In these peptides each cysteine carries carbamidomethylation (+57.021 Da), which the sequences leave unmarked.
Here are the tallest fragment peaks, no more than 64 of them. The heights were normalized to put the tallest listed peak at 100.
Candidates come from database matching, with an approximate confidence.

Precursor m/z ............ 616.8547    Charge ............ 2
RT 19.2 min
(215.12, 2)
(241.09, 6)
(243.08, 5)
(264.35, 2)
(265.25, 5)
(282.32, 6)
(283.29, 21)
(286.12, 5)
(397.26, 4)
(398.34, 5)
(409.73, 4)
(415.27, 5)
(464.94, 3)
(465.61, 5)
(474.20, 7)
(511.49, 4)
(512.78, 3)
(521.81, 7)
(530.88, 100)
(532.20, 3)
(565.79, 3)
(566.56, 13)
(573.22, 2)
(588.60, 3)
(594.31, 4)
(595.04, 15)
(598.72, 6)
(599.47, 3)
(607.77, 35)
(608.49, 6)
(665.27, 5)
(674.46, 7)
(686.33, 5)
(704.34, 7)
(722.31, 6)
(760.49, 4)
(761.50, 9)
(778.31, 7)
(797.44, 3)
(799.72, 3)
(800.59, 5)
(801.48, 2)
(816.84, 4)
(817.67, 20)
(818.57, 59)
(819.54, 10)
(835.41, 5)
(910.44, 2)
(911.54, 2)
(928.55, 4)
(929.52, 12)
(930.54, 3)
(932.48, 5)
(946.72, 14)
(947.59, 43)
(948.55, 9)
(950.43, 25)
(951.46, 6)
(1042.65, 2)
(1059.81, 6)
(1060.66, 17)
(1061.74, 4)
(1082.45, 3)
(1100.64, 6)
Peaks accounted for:
y7	818.57
y8 +E	947.59
y9 +L	1060.66
y9^2+	530.88
y10^2+ +A	566.56
b3 +TAL	286.12
b4 +E	415.27
b7 +FAK	761.50
y7-H2O	800.59
y8-H2O	929.52
y9-H2O	1042.65
b4-H2O	397.26
prec-H2O^2+	607.77
y7 13C	819.54
y8 13C	948.55
y9 13C	1061.74
Candidate sequences:
1. TALEFAKSLPR	98%
Modifications: none
Molecular formula: C56H93N15O16
Precursor error: +1.9 ppm
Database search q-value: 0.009
From protein: Inosine-5'-monophosphate dehydrogenase 3 (IMD3, P50095)
Species: Saccharomyces cerevisiae
Measured neutral mass: 1231.695 Da

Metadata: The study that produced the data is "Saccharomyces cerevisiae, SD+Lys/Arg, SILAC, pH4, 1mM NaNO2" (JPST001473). Sample organism: Saccharomyces cerevisiae. Experimental condition: material: whole cells; medium: SD medium pH 4.0 with arginine and lysine; time: 1 h; extract: SDS-PAGE gel slice, trypsin digest; silac mix: light untreated control and heavy 1 mM NaNO2. The peptides result from digestion with trypsin. Instrument used: LTQ Orbitrap. Fragmentation used: CID. Low-resolution MS/MS; allow 0.5 m/z on fragment masses.